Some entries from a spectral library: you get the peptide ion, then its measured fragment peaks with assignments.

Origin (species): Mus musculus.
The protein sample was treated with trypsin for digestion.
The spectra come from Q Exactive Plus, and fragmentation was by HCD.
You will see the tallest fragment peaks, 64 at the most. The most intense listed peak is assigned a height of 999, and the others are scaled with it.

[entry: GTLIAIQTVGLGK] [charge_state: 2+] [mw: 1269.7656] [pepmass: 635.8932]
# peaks
#1 mz 101.072; I 120; ion imm. Q
#2 mz 102.056; I 116
#3 mz 110.072; I 149
#4 mz 120.081; I 174
#5 mz 126.055; I 136
#6 mz 127.087; I 130
#7 mz 129.103; I 176; ion y1-H2O
#8 mz 136.076; I 154
#9 mz 147.113; I 160; ion y1
#10 mz 154.050; I 156
#11 mz 159.077; I 155; ion b2
#12 mz 171.077; I 139
#13 mz 175.120; I 230
#14 mz 183.150; I 274
#15 mz 185.129; I 185
#16 mz 187.072; I 243
#17 mz 187.108; I 191; ion y2-NH3
#18 mz 189.087; I 710
#19 mz 199.181; I 333
#20 mz 204.135; I 209; ion y2
#21 mz 215.139; I 207
#22 mz 217.082; I 658
#23 mz 227.177; I 147
#24 mz 242.150; I 147
#25 mz 243.134; I 406
#26 mz 254.150; I 999; ion b3-H2O
#27 mz 258.109; I 439
#28 mz 272.161; I 400; ion b3
#29 mz 325.187; I 142
#30 mz 332.110; I 761
#31 mz 338.208; I 129
#32 mz 343.200; I 186; ion y7-NH3(2+)
#33 mz 356.220; I 203
#34 mz 371.193; I 248
#35 mz 374.241; I 328; ion y4
#36 mz 384.187; I 188
#37 mz 391.236; I 228
#38 mz 403.185; I 152
#39 mz 448.256; I 317
#40 mz 473.308; I 145; ion y5
#41 mz 574.360; I 188; ion y6
#42 mz 611.320; I 369
#43 mz 671.350; I 153
#44 mz 672.408; I 683
#45 mz 685.394; I 150; ion y7-NH3
#46 mz 702.411; I 358; ion y7
#47 mz 703.368; I 148
#48 mz 726.347; I 349
#49 mz 773.426; I 194
#50 mz 800.467; I 229
#51 mz 802.432; I 338
#52 mz 815.504; I 423; ion y8
#53 mz 818.422; I 458
#54 mz 839.430; I 564
#55 mz 855.514; I 200
#56 mz 856.504; I 174
#57 mz 886.536; I 992; ion y9
#58 mz 901.504; I 198
#59 mz 913.550; I 120
#60 mz 914.550; I 162
#61 mz 938.500; I 167
#62 mz 999.627; I 246; ion y10
#63 mz 1028.558; I 247
#64 mz 1053.526; I 431
Certainty: secure

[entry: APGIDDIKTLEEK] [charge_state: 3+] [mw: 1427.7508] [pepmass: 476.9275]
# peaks
#1 mz 110.072; I 43
#2 mz 120.081; I 140
#3 mz 125.108; I 34
#4 mz 128.107; I 39
#5 mz 129.103; I 310; ion y1-H2O
#6 mz 130.087; I 78; ion y1-NH3
#7 mz 136.076; I 120
#8 mz 141.102; I 108; ion a2
#9 mz 143.118; I 173
#10 mz 147.113; I 125; ion y1
#11 mz 155.082; I 60
#12 mz 155.118; I 41
#13 mz 157.134; I 45
#14 mz 169.098; I 48; ion b2
#15 mz 171.114; I 67
#16 mz 173.129; I 999
#17 mz 175.120; I 178
#18 mz 177.102; I 39
#19 mz 183.113; I 49
#20 mz 185.165; I 39
#21 mz 187.144; I 45
#22 mz 199.181; I 57
#23 mz 201.124; I 405
#24 mz 229.119; I 33
#25 mz 233.628; I 40
#26 mz 240.135; I 73
#27 mz 258.145; I 150; ion y2-H2O
#28 mz 276.156; I 84; ion y2
#29 mz 282.169; I 33
#30 mz 286.139; I 37
#31 mz 296.198; I 35
#32 mz 312.179; I 89
#33 mz 327.167; I 31
#34 mz 343.164; I 39
#35 mz 383.193; I 35
#36 mz 393.139; I 38
#37 mz 428.699; I 68
#38 mz 430.758; I 101; ion y7(2+)
#39 mz 453.249; I 111; ion y12(3+)
#40 mz 466.251; I 102
#41 mz 498.220; I 110
#42 mz 502.244; I 37
#43 mz 512.296; I 92
#44 mz 513.750; I 36
#45 mz 520.253; I 72
#46 mz 545.787; I 34; ion y9(2+)
#47 mz 557.272; I 64
#48 mz 563.333; I 40
#49 mz 619.331; I 129; ion y5
#50 mz 627.323; I 36
#51 mz 630.838; I 96; ion y11(2+)
#52 mz 638.315; I 138
#53 mz 663.371; I 41
#54 mz 679.374; I 43
#55 mz 684.340; I 71
#56 mz 739.395; I 34
#57 mz 741.367; I 198
#58 mz 747.427; I 49; ion y6
#59 mz 750.423; I 42
#60 mz 751.401; I 286
#61 mz 856.392; I 241
#62 mz 1026.506; I 44
#63 mz 1090.562; I 31; ion y9
#64 mz 1113.528; I 57
Certainty: secure